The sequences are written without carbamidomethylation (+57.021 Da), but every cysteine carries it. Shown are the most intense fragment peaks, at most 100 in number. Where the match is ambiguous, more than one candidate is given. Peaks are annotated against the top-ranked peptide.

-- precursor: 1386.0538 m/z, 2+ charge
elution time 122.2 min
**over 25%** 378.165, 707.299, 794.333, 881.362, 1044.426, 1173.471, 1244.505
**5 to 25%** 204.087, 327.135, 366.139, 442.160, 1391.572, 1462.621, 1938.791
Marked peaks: y6 = 707.299 | y7 +S = 794.333 | y8 +S = 881.362 | y9 +Y = 1044.426 | y10 +E = 1173.471 | y11 +A = 1244.505 | y12 +F = 1391.572 | y13 +A = 1462.621 | b3 +VYD = 378.165 | int YY = 327.135 | int YDY = 442.160
What it could be:
1) VYDYYETDEMAFAEYSSPCSTDK - 0.90
Modified residues: only the fixed ones
Molecular formula: C121H167N25O46S2
Mass error: -0.3 ppm
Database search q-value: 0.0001
Precursor neutral mass: 2770.093 Da
Stretches of unproven order: V1-D3, Y4-M10, P18-K23

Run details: Proteolysis was carried out with trypsin. Acquisition instrument: Q Exactive Plus.